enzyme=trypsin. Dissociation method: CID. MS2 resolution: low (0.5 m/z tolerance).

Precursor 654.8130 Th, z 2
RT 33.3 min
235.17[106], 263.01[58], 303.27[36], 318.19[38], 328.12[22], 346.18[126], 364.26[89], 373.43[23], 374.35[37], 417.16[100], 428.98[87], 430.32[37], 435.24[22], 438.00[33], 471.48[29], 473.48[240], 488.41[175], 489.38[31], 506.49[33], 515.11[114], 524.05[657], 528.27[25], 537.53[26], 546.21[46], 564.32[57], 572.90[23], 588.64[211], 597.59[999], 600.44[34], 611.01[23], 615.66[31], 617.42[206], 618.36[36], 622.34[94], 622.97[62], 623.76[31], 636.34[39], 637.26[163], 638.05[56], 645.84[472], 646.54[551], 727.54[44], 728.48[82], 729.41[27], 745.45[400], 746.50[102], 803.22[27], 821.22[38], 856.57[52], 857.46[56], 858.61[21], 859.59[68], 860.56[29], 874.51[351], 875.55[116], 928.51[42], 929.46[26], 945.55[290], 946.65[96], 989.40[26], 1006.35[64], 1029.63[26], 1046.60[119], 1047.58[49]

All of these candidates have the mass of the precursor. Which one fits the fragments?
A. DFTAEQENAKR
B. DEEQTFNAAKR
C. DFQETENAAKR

A, peptide DFTAEQENAKR. Looking at matched b and y ions, we get 19 for A, 4 for B and 7 for C.

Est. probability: 99%
Explained peaks: 303.27 (y2), 374.35 (y3), 488.41 (y4), 617.42 (y5), 745.45 (y6), 874.51 (y7), 945.55 (y8), 473.48 (y8++), 1046.60 (y9), 524.05 (y9++), 597.59 (y10++), 364.26 (b3), 435.24 (b4), 564.32 (b5), 600.44 (y5-NH3), 727.54 (y6-H2O), 728.48 (y6-NH3), 856.57 (y7-H2O), 857.46 (y7-NH3), 428.98 (y7-H2O++), 928.51 (y8-NH3), 1029.63 (y9-NH3), 346.18 (b3-H2O), 417.16 (b4-H2O), 546.21 (b5-H2O), 989.40 (b9-NH3), 235.17 (a2), 645.84 (p-H2O++), 489.38 (y4 isotope), 618.36 (y5 isotope), 729.41 (y6-NH3 isotope), 746.50 (y6 isotope), 858.61 (y7-NH3 isotope), 875.55 (y7 isotope), 929.46 (y8-NH3 isotope), 946.65 (y8 isotope), 1047.58 (y9 isotope)